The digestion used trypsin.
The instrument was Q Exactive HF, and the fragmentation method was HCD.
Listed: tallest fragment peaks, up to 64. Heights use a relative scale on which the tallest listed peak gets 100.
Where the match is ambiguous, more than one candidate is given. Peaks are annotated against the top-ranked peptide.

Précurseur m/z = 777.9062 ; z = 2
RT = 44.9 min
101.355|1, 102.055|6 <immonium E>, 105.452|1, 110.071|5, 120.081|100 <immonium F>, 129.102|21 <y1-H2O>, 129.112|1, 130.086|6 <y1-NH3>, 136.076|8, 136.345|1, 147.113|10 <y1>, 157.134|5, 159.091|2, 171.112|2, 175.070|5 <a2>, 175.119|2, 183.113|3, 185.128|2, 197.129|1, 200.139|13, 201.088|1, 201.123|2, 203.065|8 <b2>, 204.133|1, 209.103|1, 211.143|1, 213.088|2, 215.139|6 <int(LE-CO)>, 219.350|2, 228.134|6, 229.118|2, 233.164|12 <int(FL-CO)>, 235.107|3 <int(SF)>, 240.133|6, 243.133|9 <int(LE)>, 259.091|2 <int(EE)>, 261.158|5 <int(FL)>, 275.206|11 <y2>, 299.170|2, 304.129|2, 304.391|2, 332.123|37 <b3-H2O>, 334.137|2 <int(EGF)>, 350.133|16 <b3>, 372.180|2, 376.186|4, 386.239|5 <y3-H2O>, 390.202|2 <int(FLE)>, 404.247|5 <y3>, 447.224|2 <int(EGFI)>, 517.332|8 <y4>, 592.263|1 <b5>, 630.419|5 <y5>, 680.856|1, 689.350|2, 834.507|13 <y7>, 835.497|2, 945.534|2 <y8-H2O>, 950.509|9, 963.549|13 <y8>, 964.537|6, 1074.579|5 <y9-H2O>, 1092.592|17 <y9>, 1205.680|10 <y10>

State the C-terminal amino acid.
Lysine, written K.

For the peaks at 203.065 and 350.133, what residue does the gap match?
The peaks are 147.068 apart, matching phenylalanine (F) with residue mass 147.068.

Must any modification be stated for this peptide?
No, none.

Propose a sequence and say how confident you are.
DSFLEEGFILEKK [0.99]